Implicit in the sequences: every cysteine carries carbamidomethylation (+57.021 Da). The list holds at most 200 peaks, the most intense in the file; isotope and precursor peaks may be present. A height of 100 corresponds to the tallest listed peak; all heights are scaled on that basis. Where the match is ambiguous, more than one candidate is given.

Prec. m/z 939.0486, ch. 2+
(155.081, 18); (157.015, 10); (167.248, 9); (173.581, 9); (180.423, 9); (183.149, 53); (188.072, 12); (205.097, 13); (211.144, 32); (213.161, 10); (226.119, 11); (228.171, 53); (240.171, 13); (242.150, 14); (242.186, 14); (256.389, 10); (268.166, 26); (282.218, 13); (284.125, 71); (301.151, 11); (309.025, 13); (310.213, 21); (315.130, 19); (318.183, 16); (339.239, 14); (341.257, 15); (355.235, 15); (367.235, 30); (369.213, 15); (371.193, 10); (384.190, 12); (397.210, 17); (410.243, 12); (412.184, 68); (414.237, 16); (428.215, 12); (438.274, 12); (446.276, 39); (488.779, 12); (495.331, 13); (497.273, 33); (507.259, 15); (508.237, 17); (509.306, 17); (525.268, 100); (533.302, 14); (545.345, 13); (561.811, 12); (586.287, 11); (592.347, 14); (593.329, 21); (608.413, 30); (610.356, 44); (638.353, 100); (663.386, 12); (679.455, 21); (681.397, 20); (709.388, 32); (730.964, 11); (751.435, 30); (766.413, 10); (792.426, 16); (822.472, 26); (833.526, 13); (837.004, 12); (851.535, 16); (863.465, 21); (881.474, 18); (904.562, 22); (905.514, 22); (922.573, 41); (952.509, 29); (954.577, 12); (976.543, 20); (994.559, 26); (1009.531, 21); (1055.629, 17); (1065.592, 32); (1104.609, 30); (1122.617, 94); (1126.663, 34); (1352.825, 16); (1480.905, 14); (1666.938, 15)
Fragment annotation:
y1	205.10
y2	318.18
y3	446.28
y4	545.35
y9	954.58
y10	1055.63
y11	1126.66
y13	1352.83
b2	211.14
b3	268.17
b4	397.21
b5	525.27
b6	638.35
b7	751.44
b8	822.47
b10	994.56
b11	1065.59
b12	1122.62
b17 2+	837.00
b5-H2O	507.26
b5-NH3	508.24
b9-H2O	905.51
b10-H2O	976.54
b12-H2O	1104.61
a2	183.15
a3	240.17
a4	369.21
a5	497.27
a6	610.36
int. PG	155.08
int. IV	213.16
int. AGP	226.12
int. VK	228.17
int. QL	242.15
int. KI	242.19
int. PGE	284.13
int. TAAG	301.15
int. PIV	310.21
int. GEQ	315.13
int. IVK	341.26
int. QLI	355.24
int. GPIV	367.24
int. EQL	371.19
int. PGEQ	412.18
int. GEQL	428.22
Peptide call: LPGEQLIATAAGPIVKIW
Estimated probability: 0.85
Not ruled out: PLGEQLIATAAGPIVKIW [0.10]
The order of two neighbouring residues is in doubt.
PTMs: none
Formula: C89H145N21O23
Share of listed intensity explained: 68%
Bonds covered: 15 of 17
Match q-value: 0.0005
Protein match: U3 small nucleolar RNA-associated protein 15 homolog (CELE_Y23H5B.5, Q9N477)
Organism: Caenorhabditis elegans
Residues the ladder does not order: L1-P2, P13-I14

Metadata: The sample comes from Caenorhabditis elegans. Meiotic nuclei isolated from young adults; anti-HA immunoprecipitation of SYP-4::HA, SDS-PAGE, in-gel trypsin or chymotrypsin digestion; nanoLC C18 (HSS T3) coupled to Orbitrap Fusion Lumos, positive mode, data-dependent MS/MS; Mascot search with phospho (STY). Sample details: strain: syp-4::ha(ie29); gfp::cosa-1(meIs8); genotype: HA-tagged SYP-4, GFP-tagged COSA-1; material: meiotic nuclei from germline; time: young adult (48 hours after L1); medium: peptone-enriched nematode growth medium with E. coli OP50; treatment: bait: anti-HA antibody (SYP-4::HA); extract: anti-HA immunoprecipitation, in-gel digestion. Proteolysis was carried out with chymotrypsin.